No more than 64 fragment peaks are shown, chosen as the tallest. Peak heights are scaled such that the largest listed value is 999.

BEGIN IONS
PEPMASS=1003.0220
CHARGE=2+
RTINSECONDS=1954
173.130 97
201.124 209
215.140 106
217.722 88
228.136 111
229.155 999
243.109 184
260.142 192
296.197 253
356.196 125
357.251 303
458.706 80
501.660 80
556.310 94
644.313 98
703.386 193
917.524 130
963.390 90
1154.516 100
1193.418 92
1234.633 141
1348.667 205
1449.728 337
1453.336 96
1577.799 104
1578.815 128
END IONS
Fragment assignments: 229.16 -> y2, 357.25 -> y3, 703.39 -> y7, 917.52 -> y9, 1234.63 -> y12, 1348.67 -> y13, 1449.73 -> y14, 1577.80 -> y15, 201.12 -> b2, 556.31 -> b5, 296.20 -> b3-18, 173.13 -> a2, 215.14 -> internal TL, 228.14 -> internal LN, 243.11 -> internal NQ, 260.14 -> internal MK, 356.20 -> internal LNQ, 1578.82 -> y15 iso1
Match: LSLNQTNSETTLSGAMKPL
Match probability: 99%
Modifications: none; Molecular formula: C84H145N23O31S; Precursor mass error: +4.8 ppm; Share of listed intensity explained: 84%; Bond coverage: 9 of 18; Order not fixed by the main ion series: L1-S2, L3-N4, S8-T10, T11-L12, S13-M16, P18-L19

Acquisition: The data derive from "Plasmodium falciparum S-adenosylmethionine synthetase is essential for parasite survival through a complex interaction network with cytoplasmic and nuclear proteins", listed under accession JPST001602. The digestion used trypsin. Frag. method: HCD.